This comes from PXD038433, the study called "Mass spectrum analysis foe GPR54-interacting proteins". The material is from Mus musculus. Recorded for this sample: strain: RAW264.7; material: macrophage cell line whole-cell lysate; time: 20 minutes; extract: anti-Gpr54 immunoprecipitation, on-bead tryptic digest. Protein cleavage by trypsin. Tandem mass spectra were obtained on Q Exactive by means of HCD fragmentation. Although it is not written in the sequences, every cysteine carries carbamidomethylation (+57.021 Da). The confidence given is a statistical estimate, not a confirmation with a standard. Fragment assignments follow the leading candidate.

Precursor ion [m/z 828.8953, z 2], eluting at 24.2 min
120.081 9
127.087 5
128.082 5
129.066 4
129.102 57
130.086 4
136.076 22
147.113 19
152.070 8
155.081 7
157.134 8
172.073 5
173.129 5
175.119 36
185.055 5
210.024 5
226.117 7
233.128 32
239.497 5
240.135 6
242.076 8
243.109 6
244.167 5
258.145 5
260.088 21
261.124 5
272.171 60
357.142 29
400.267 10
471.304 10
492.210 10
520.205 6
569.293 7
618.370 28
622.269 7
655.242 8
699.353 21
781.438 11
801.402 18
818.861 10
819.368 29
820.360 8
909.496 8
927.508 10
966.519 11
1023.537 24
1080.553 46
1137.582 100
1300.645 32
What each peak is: 175.119 [y1+ +R] | 272.171 [y2+ +P] | 400.267 [y3+ +K] | 471.304 [y4+ +A] | 618.370 [y5+ +F] | 781.438 [y6+ +Y] | 909.496 [y7+ +Q] | 966.519 [y8+ +G] | 1023.537 [y9+ +G] | 1080.553 [y10+ +G] | 1137.582 [y11+ +G] | 569.293 [y11++] | 1300.645 [y12+ +Y] | 699.353 [y13++ +P] | 260.088 [b3+ +[+27.9949]-SSG] | 357.142 [b4+ +P] | 520.205 [b5+ +Y] | 185.055 [b2-H2O+] | 242.076 [b3-H2O+] | 492.210 [a5+] | 127.087 [internal GP-CO] | 155.081 [internal GP] | 172.073 [internal GGG] | 233.128 [internal PY-CO] | 243.109 [internal GGQ] | 261.124 [internal PY] | 120.081 [imm F] | 136.076 [imm Y]
Sequences that fit:
1. [+27.9949]-SSGPYGGGGQYFAKPR (prob. 90%)
Modified residues: formylation on the N-terminus | Calculated monoisotopic mass: 1655.7692 Da | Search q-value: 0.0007 | Protein's organism: Mus musculus | Neutral mass: 1655.776 Da | Order taken from the database: S1-G3